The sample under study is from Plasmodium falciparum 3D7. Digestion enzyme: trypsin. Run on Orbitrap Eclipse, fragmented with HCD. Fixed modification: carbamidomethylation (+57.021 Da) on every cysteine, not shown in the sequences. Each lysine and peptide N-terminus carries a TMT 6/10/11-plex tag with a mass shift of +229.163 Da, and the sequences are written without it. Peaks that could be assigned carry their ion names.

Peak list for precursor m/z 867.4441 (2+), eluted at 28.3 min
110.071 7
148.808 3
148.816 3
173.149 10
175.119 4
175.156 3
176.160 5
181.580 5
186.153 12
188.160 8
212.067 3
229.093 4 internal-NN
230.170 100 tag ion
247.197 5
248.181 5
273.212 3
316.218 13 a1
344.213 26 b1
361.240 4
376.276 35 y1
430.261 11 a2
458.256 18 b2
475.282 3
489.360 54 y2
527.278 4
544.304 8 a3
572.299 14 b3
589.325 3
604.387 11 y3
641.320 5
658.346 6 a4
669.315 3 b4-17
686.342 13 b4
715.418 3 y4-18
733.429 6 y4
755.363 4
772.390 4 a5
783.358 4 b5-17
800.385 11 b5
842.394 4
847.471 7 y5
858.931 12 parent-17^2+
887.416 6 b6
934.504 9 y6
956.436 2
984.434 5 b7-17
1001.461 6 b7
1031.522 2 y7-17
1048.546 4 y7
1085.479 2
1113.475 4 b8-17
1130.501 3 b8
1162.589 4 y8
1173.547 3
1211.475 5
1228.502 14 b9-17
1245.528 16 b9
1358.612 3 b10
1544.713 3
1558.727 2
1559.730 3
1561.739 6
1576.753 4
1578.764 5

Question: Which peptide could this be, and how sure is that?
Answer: {"NNNNNSNEDLK": "high, 99%"}

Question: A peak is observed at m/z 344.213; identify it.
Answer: m/z 344.213 = b1; the first residue (N), charge 1+.